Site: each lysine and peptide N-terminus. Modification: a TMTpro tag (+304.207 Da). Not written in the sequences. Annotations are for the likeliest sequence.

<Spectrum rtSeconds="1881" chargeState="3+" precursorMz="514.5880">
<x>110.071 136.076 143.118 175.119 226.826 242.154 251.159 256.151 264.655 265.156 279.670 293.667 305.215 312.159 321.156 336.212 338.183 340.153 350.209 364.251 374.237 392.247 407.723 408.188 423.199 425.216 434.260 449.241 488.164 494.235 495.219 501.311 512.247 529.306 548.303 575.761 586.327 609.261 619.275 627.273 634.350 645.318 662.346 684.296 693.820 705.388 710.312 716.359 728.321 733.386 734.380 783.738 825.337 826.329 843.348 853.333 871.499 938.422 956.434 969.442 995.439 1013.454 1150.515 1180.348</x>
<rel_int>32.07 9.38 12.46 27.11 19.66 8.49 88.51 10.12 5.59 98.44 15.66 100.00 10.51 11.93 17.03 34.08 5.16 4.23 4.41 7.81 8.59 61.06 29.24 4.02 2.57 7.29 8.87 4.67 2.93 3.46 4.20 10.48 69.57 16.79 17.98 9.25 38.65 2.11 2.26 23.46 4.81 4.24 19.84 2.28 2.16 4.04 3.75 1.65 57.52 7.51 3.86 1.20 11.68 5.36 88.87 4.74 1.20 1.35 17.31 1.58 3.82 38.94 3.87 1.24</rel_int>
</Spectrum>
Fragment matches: b3^2 293.667, b2^2 265.156, y7 843.348, y4 512.247, b1 392.247, y6 728.321, y9 1013.454, b3 586.327, Imm-H 110.071, b5^2 407.723, y1 175.119, y5 627.273, y8 956.434, y2-NH3 321.156, b2 529.306, y7-H2O 825.337, cleaved tag 305.215, a2 501.311, b2-H2O^2 256.151, Imm-Y 136.076, y10^2 575.761, a1 364.251, y3 425.216, y7-NH3 826.329, y2 338.183, b6-H2O^2 449.241, b4^2 350.209, y4-NH3 495.219, y3-NH3 408.188, y10 1150.515, y9-H2O 995.439, y6-H2O 710.312, y4-H2O 494.235, HGID internal 423.199, y5-H2O 609.261, y8-H2O 938.422
Sequence: SHGIDTDSSYR (99%)
Explained intensity: 74%
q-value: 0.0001
Protein match: Phenylalanine--tRNA ligase beta subunit (pheT, Q6MMJ1)
Neutral mass: 1540.742 Da
Order not shown by the fragments: none

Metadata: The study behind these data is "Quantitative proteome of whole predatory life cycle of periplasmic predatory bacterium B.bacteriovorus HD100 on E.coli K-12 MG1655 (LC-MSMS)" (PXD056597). Biological source: Bdellovibrio bacteriovorus HD100. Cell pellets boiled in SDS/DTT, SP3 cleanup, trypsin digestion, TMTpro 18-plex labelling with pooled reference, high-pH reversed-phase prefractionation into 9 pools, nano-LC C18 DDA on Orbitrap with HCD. Conditions of this sample: strain: HD100 and K-12 MG1655; material: cell pellet; genotype: wild type; medium: Ca/HEPES buffer. Protein cleavage by trypsin. The instrument in this experiment was Orbitrap Fusion Lumos.